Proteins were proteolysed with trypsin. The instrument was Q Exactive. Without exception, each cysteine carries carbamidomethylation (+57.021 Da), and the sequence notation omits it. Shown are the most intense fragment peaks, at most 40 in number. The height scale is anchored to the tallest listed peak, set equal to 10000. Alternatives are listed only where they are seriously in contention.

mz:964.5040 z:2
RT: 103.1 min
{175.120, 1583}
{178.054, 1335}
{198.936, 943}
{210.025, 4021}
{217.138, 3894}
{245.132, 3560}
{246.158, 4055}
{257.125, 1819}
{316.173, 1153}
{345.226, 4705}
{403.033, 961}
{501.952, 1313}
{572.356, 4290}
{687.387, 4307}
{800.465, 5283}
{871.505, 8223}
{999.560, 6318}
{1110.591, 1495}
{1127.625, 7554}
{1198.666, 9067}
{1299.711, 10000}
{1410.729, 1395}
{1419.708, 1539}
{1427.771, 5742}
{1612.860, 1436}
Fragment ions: y1 (175.120), y2 (246.158), y3 (345.226), y5 (572.356), y6 (687.387), y7 (800.465), y8 (871.505), y9 (999.560), y10 (1127.625), y11 (1198.666), y12 (1299.711), y13 (1427.771), y15 (1612.860), b2 (245.132), b3 (316.173), y10-NH3 (1110.591), y13-NH3 (1410.729), a2 (217.138), QQ internal (257.125)
ID: MLAGQQTAQQALDNIVAR
Confidence: 99%
Mods: none | Formula: C80H138N26O27S | Calculated monoisotopic mass: 1926.9945 Da | Precursor mass error: -0.6 ppm | Matched intensity: 89% | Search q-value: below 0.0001 | Order taken from the database: M1-L2, G4-Q5, N14-I15